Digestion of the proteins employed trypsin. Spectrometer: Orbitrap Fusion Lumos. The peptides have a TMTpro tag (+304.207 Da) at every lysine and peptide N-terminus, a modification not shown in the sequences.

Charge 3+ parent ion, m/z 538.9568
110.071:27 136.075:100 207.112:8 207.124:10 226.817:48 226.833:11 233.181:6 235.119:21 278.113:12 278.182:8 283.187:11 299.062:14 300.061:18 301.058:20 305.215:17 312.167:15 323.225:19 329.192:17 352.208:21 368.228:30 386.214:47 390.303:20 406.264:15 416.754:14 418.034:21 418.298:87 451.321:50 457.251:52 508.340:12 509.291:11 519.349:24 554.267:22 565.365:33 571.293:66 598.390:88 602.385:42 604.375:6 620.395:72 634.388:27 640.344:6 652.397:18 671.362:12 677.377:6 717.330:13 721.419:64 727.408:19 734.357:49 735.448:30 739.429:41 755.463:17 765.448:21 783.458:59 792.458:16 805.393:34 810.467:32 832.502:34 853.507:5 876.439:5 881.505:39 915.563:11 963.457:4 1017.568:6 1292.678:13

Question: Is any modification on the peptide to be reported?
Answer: None to report.

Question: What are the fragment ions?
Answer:
ion	m/z
y3 +PGR	329.192
y4 +G	386.214
y5 +A	457.251
y6 +N	571.293
y7 +Y	734.357
y8 +A	805.393
y9 +A	876.439
y10 +S	963.457
b1 +I	418.298
b2 +F	565.365
b3 +S	652.397
b4 +S	739.429
b5 +A	810.467
b6 +A	881.505
y3-NH3	312.167
y6-NH3	554.267
y7-NH3	717.330
b3-H2O	634.388
b4-H2O	721.419
b5-H2O	792.458
a1	390.303
a6	853.507
internal-YN	278.113
imm(Y)	136.075
intact tag	305.215

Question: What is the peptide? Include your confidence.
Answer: IFSSAAYNAGPGR 99%
Probable co-eluting peptide: TLTYPHFK (3+), giving y1 451.321, b2 519.349, y2 598.390, b3 620.395, y3 735.448, b4 783.458, y4 832.502, b6 1017.568